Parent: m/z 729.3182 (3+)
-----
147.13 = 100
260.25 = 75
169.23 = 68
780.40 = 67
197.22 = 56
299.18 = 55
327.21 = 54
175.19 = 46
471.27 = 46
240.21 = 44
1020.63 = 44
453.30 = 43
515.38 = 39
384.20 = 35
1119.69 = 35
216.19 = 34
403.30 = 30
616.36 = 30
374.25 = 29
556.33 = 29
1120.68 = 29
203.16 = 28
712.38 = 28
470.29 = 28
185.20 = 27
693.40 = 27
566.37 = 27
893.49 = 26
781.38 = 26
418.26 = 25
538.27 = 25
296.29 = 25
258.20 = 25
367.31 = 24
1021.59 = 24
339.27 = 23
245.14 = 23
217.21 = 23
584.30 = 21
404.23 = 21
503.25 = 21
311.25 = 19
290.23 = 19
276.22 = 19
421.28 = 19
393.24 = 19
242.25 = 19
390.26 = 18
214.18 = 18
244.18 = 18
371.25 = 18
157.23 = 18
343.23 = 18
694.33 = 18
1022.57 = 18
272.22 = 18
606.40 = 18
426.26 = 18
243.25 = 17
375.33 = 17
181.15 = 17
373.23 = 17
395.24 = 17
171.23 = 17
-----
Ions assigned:
| m/z | ion |
|---|---|
| 147.13 | y1 |
| 276.22 | y2 |
| 390.26 | y3 |
| 260.25 | y4++ |
| 606.40 | y5 |
| 693.40 | y6 |
| 780.40 | y7 |
| 893.49 | y8 |
| 203.16 | b2 |
| 290.23 | b3 |
| 1020.63 | b19++ |
| 258.20 | y2-H2O |
| 373.23 | y3-NH3 |
| 185.20 | b2-H2O |
| 272.22 | b3-H2O |
| 343.23 | b4-H2O |
| 175.19 | a2 |
| 781.38 | y7 13C |
Peptide call: TTSANTNTPM[+15.9949]EEISSSENEK
Estimated probability: 0.99
Modifications: oxidation on M10
Chemical formula: C85H140N24O41S
Theoretical neutral mass: 2184.9329 Da
Cleavages seen: 10 of 19
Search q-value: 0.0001
Taxon: Apis mellifera

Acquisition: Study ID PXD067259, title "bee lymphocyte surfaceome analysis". The material is from Apis mellifera. The sample: material: hemocytes; extract: cell-surface tryptic shaving peptides. Digested with trypsin. These are HCD spectra acquired on Orbitrap Exploris 240. Fragments were measured at unit resolution, so match them within 0.5 m/z.